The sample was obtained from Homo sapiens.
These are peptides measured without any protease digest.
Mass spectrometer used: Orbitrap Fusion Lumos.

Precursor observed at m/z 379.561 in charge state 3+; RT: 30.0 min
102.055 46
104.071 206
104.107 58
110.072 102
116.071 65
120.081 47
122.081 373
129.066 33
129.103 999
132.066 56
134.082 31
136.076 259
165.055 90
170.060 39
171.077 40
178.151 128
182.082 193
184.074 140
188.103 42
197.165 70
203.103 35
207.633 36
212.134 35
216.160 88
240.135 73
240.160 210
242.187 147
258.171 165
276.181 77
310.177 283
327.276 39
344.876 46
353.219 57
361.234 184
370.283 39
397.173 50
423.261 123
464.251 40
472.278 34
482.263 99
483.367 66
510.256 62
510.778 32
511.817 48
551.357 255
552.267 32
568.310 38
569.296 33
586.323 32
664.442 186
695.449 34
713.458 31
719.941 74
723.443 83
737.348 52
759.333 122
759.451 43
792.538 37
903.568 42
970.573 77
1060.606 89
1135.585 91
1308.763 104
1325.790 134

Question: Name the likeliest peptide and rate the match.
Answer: NTEKLKLKY
Assignment confidence: firm, 99%

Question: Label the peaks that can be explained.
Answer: {"y1+": 182.08, "y2+": 310.18, "y3+": 423.26, "y3++": 212.13, "y4+": 551.36, "y4++": 276.18, "y5+": 664.44, "y6+": 792.54, "y8++": 511.82, "b5+": 586.32, "y7-H2O+": 903.57, "b5-H2O+": 568.31, "b5-NH3+": 569.30, "a2+": 188.10, "int(KLK)": 370.28, "int(TEKL)": 472.28, "int(KLKL)": 483.37, "imm E": 102.06, "imm Y": 136.08}